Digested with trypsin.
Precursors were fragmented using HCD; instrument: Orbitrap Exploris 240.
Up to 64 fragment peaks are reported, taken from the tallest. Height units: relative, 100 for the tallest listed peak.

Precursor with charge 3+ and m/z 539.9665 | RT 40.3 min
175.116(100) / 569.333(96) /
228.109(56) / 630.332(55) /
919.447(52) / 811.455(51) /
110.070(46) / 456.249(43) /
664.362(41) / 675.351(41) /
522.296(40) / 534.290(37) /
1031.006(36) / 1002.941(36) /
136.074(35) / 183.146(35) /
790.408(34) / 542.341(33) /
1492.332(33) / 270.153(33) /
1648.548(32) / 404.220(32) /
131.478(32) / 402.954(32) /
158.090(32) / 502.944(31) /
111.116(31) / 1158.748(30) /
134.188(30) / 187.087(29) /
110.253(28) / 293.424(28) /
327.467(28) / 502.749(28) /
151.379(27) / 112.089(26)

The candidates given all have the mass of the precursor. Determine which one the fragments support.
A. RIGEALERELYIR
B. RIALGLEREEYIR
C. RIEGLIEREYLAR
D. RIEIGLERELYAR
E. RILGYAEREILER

C.

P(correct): 0.99
Explained peaks: 136.07 (Imm-Y), 158.09 (y1-NH3), 175.12 (y1), 404.22 (y6++), 456.25 (b4), 522.30 (y4), 534.29 (p-NH3+++), 569.33 (b5), 630.33 (b10++), 790.41 (y6-NH3), 811.46 (b7), 919.45 (y7-NH3)